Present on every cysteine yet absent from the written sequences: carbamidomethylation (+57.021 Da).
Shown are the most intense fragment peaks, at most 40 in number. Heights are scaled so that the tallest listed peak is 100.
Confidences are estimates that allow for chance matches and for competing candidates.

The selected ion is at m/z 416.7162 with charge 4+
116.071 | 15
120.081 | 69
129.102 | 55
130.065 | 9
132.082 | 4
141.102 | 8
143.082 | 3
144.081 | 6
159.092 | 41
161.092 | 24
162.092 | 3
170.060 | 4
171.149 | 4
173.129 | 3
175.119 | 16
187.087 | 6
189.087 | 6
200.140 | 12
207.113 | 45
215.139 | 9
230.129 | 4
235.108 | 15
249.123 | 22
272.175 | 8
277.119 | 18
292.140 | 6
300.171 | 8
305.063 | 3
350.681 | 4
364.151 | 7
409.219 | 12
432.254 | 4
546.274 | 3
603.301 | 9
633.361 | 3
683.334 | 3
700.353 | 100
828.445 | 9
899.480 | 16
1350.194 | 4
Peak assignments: immonium F at 120.081, immonium W at 159.092, a(2) at 161.092, y(1) at 175.119, b(2) at 189.087, internal AK at 200.140, internal SF-28 at 207.113, internal SF at 235.108, internal FE-28 at 249.123, internal LW-28 at 272.175, internal FE at 277.119, internal PGH at 292.140, internal LW at 300.171, y(6)(2+) at 350.681, internal SFE at 364.151, y(3) at 409.219, y(4) at 546.274, y(5) at 603.301, y(6) at 700.353, y(7) at 828.445, y(8) at 899.480
Rank 1: TSFELWAKPGHFSR at M+1
Reliability: confident, 99%
Mods: none
Calculated monoisotopic mass: 1661.8314 Da
Share of listed intensity explained: 75%
Cleavages seen: 8 of 13

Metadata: Proteins were subjected to digestion with trypsin. These are HCD spectra acquired on Q Exactive HF.